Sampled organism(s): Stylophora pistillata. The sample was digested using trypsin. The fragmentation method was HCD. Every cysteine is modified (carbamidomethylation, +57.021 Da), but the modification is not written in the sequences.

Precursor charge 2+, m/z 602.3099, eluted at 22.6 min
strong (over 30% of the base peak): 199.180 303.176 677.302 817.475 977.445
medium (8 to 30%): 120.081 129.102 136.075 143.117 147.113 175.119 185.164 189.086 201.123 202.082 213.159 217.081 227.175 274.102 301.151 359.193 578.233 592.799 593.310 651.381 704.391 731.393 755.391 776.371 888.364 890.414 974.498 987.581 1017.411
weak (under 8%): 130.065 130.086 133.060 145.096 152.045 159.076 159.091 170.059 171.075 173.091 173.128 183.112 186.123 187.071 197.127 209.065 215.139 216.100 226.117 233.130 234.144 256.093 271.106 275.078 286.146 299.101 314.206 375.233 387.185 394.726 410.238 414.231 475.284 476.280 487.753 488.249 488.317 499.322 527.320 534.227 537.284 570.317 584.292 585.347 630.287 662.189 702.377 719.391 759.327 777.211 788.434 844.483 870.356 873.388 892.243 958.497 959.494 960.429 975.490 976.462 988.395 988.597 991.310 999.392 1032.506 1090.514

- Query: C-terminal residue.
  R, arginine.

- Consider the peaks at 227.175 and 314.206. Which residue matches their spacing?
  It works out to 87.031, which fits serine (S) (residue mass 87.032).

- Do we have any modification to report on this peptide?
  The answer is no.

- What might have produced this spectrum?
  LISNVVCDQR, very high

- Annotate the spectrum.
  175.119 = y1, 199.180 = a2, 227.175 = b2, 301.151 = SNV internal, 303.176 = y2, 314.206 = b3, 410.238 = b4-H2O, 414.231 = ISNV internal, 499.322 = a5, 527.320 = b5, 578.233 = y4, 593.310 = p-H2O^2+, 677.302 = y5, 776.371 = y6, 873.388 = y7-NH3, 890.414 = y7, 977.445 = y8

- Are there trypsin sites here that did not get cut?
  Count: 0.

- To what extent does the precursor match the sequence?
  Theory gives m/z 602.3112; the error is then -2.1 ppm.

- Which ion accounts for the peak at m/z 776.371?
  It is y6 at m/z 776.371: the last 6 residues (VVCDQR), charge 1+.